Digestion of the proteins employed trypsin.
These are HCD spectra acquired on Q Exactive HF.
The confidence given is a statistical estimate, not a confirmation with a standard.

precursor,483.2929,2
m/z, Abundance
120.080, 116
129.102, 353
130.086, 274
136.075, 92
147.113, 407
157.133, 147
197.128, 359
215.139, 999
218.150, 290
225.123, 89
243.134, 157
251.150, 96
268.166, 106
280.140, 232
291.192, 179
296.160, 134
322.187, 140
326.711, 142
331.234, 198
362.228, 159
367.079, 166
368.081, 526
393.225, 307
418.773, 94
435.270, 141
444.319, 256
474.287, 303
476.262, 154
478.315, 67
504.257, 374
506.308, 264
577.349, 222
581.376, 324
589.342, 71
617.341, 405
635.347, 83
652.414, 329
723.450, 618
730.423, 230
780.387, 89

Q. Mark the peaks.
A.
129.10  y1-H2O+
130.09  y1-NH3+
147.11  y1+
215.14  a2+
218.15  y2+
225.12  b2-H2O+
243.13  b2+
251.15  internal HL
280.14  internal AAH
291.19  y5++
296.16  b3-H2O+
322.19  internal AHL
326.71  y6++
331.23  y3+
362.23  y7++
393.23  internal LAAH
418.77  y8++
435.27  internal AHLL
444.32  y4+
474.29  precursor-H2O++
504.26  b5-H2O+
581.38  y5+
617.34  b6-H2O+
635.35  b6+
652.41  y6+
723.45  y7+
730.42  b7-H2O+

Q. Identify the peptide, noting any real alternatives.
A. ELAAHLLAK, 99%